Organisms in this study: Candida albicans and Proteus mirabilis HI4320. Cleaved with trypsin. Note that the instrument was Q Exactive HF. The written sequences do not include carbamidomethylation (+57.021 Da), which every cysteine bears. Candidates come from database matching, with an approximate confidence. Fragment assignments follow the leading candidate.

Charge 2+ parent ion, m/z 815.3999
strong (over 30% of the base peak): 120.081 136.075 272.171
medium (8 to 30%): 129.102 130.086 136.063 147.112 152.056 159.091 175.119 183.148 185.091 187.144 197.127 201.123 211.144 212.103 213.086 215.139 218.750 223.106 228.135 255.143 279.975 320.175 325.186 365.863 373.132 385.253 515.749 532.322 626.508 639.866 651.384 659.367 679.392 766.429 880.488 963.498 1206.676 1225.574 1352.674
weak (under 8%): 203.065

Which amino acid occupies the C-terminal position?
Arginine (R).

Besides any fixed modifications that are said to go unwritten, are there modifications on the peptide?
Yes, modified as follows: oxidation on M7.

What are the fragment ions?
immonium F (120.08); y1 (175.12); a2 (187.14); b2-H2O (197.13); b2 (215.14); y2-NH3 (255.14); y2 (272.17); y3 (385.25); y4 (532.32); y5 (679.39); y6 (766.43); y8-CH4SO (963.50)

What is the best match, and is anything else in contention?
ITSDSVM[Oxidation]NSFFIPR [99%]

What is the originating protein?
Ubiquinol oxidase subunit 2 (cyoA, B4EU46, Proteus mirabilis), residues 165 to 178.

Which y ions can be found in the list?
y1, y2, y3, y4, y5 and y6.

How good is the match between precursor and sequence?
We calculate m/z 815.4007, so the error is -1.0 ppm.

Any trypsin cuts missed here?
No missed cleavages.